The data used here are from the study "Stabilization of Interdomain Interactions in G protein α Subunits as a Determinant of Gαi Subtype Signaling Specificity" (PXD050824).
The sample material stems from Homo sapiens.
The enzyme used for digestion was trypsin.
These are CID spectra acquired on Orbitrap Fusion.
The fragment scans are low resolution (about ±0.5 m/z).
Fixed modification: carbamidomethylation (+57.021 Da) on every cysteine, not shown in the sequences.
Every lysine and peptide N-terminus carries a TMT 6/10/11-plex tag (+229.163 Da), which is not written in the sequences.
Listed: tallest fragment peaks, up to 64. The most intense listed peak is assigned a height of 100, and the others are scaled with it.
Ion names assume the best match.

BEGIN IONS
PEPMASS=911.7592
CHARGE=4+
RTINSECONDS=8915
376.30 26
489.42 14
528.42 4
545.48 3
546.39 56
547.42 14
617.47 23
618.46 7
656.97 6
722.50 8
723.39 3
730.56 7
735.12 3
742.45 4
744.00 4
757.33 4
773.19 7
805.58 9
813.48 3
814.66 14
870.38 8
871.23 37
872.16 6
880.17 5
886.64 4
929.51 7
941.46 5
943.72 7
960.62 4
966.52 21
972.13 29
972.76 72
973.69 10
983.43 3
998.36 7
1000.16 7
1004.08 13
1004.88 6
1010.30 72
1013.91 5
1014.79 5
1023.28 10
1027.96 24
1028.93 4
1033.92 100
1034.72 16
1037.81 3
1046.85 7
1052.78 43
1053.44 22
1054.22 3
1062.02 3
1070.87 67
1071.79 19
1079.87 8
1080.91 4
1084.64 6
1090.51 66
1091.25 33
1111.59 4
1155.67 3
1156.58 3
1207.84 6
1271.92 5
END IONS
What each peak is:
376.30  y(1)
489.42  y(2)
546.39  y(3)
617.47  y(4)
730.56  y(5)
943.72  y(15)(2+)
1000.16  y(16)(2+)
742.45  b(5)
813.48  b(6)
880.17  b(15)(2+)
972.76  b(17)(2+)
1023.28  b(18)(2+)
1079.87  b(19)(2+)
1207.84  b(21)(2+)
1271.92  b(22)(2+)
528.42  y(3)-H2O
1084.64  y(8)-H2O
871.23  b(15)-H2O(2+)
1070.87  b(19)-H2O(2+)
547.42  y(3) 13C
618.46  y(4) 13C
Putative peptide: LTAQVASLTSELTTLNATIQQQDQELAGLK [90%]
Modifications: only the fixed ones
Theoretical neutral mass: 3643.0086 Da
Cleavages seen: 14 of 29
From protein: Nuclear mitotic apparatus protein 1 (NUMA1, Q14980)
Residues: 496-525
Organism: Homo sapiens
Observed mass: 3643.008 Da
Order not shown by the fragments: L1-V5, S7-T14, N16-A17, D23-E25